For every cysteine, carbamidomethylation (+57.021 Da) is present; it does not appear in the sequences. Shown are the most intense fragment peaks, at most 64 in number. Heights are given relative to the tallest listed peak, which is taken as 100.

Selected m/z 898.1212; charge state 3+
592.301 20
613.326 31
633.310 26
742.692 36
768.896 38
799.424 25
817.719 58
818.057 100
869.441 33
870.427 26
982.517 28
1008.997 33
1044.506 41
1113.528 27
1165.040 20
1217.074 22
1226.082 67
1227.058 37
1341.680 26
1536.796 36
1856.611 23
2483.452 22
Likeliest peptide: IKPEHASETYPVDKDIHVNWTGR (fairly high)
Molecular formula: C120H182N34O37
Monoisotopic mass: 2691.3405 Da
Precursor mass error: +0.5 ppm
Matched intensity: 46%
Backbone bonds with an ion: 8 of 22
Source protein: 6-phosphogluconate dehydrogenase, decarboxylating (ASPBRDRAFT_70964, A0A1L9V0W5)
Location: 475-497
Peak annotations: 633.310 = y5; 869.441 = y7; 982.517 = y8; 613.326 = y10++; 1536.796 = y13; 768.896 = y13++; 1008.997 = y17++; 1044.506 = y18++; 1226.082 = y21++; 1217.074 = y21-H2O++

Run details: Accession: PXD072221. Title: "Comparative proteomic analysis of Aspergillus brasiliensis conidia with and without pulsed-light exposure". Taxonomy: Aspergillus brasiliensis CBS 101740. The sample: strain: CBS 101740; material: conidia; treatment: untreated control; dose: 0 J/cm2. Proteolytic enzyme: trypsin. The peptides were measured on Q Exactive HF.